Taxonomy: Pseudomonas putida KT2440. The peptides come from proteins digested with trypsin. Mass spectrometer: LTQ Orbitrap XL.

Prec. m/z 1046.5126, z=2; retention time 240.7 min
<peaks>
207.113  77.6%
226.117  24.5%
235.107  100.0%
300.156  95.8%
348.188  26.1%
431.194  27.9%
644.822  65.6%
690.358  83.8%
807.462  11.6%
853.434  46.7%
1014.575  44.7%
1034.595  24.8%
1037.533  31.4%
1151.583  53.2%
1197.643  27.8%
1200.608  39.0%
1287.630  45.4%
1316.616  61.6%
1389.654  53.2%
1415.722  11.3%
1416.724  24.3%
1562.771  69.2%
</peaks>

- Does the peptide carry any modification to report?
  None to report.

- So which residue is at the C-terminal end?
  Arginine, i.e. R.

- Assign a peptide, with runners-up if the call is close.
  * DIAMVFQSYALYPTMSVR, very high

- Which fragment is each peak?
  207.11 is int YA-CO | 235.11 is int YA | 300.16 is b3 | 431.19 is b4 | 690.36 is y6 | 853.43 is y7 | 1037.53 is y9 | 1200.61 is y10 | 1287.63 is y11 | 1415.72 is y12 | 1562.77 is y13

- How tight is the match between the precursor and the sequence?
  The expected m/z is 1046.5157, making the error -3.0 ppm.

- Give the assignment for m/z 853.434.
  For m/z 853.434, the assignment is y7: the last 7 residues (YPTMSVR), charge 1+.

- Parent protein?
  Mannose/glucose ABC transporter-ATP binding subunit (gtsD, Q88P35), residues 78 to 95.

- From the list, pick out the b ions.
  b3 and b4.